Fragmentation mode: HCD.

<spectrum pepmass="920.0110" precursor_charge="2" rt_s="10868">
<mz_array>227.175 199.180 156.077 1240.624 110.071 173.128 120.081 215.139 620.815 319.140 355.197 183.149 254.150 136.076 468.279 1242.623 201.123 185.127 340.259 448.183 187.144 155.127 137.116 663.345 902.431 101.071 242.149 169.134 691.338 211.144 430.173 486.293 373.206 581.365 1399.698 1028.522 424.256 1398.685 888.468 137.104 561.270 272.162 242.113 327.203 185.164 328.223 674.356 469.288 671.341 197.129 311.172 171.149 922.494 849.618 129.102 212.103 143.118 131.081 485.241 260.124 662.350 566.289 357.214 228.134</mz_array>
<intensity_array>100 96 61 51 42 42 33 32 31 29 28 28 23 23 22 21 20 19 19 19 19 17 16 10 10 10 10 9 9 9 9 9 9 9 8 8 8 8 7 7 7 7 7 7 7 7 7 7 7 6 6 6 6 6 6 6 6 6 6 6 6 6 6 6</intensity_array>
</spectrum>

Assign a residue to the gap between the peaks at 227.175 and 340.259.
The residue mass of leucine or isoleucine (L/I) is 113.084, which matches the gap of 113.084.

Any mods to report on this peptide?
No, none.

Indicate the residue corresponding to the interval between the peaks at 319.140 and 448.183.
Peak-to-peak difference 129.043; matches glutamate (E), residue mass 129.043.

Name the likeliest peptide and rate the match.
IILTGTPLQNNLIEYH
ID confidence: 99%

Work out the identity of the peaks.
y1 at 156.077, y2 at 319.140, y3 at 448.183, y4 at 561.270, y5 at 674.356, y7 at 902.431, y10 at 1240.624, y10^2 at 620.815, y11^2 at 671.341, y12 at 1398.685, b2 at 227.175, b3 at 340.259, y3-18 at 430.173, y11-18^2 at 662.350, y12-17^2 at 691.338, b6-18 at 581.365, a2 at 199.180, int(PL-28) at 183.149, int(LT-28) at 187.144, int(LT-18) at 197.129, int(PL) at 211.144, int(LT) at 215.139, int(NL) at 228.134, int(TGT-18) at 242.113, int(LQ) at 242.149, int(LTG-18) at 254.150, int(TGT) at 260.124, int(LTG) at 272.162, int(ILT) at 328.223, int(LTGT) at 373.206, imm Q at 101.071, imm H at 110.071, imm Y at 136.076, y12 iso1 at 1399.698

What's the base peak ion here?
At m/z 227.175 the ion is b2, which denotes the first 2 residues (II), charge 1+.

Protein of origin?
Transcriptional regulator ATRX (ATRX, P46100), residues 1744 to 1759.

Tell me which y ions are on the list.
y1, y2, y3, y4, y5, y7, y10, y11 and y12.

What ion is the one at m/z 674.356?
m/z: 674.356 | Ion: y5 | Description: the last 5 residues (LIEYH), charge 1+